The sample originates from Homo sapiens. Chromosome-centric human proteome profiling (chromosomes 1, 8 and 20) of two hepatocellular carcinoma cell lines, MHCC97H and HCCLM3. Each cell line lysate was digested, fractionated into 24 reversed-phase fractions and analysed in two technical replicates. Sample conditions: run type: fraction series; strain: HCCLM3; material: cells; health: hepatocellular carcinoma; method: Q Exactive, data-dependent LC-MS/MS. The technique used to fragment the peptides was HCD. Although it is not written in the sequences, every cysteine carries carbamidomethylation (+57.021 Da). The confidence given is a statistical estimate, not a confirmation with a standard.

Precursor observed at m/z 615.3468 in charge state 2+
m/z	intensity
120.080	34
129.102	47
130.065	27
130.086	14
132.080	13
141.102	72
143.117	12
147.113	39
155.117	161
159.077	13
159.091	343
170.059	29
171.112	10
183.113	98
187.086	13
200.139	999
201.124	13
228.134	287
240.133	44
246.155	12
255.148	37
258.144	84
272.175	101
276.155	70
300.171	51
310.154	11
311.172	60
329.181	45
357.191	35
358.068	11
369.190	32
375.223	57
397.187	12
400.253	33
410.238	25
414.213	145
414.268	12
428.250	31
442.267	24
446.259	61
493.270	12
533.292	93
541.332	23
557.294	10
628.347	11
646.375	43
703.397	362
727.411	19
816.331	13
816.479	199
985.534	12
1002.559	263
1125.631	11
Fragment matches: [(147.113, "y1"), (276.155, "y2"), (375.223, "y3"), (446.259, "y4"), (533.292, "y5"), (646.375, "y6"), (703.397, "y7"), (816.479, "y8"), (1002.559, "y9"), (228.134, "b2"), (414.213, "b3"), (129.102, "y1-18"), (130.086, "y1-17"), (258.144, "y2-18"), (428.250, "y4-18"), (985.534, "y9-17"), (493.270, "y9-17^2"), (397.187, "b3-17"), (200.139, "a2"), (143.117, "int(LG-28)"), (159.077, "int(SA)"), (171.112, "int(LG)"), (183.113, "int(LS-18)"), (201.124, "int(LS)"), (272.175, "int(IW-28)"), (300.171, "int(IW)"), (329.181, "int(GLSA)"), (357.191, "int(WLG)"), (159.091, "immonium W")]
Candidates, best first:
  NIWLGLSAVEK (0.99)
Modifications: none | Molecular formula: C57H92N14O16 | Theoretical neutral mass: 1228.6816 Da | Precursor error: -2.1 ppm | Cleavages seen: 9 of 10 | From protein: Myoferlin (MYOF, Q9NZM1) | Species: Homo sapiens | Residues whose order the peaks leave open: N1-I2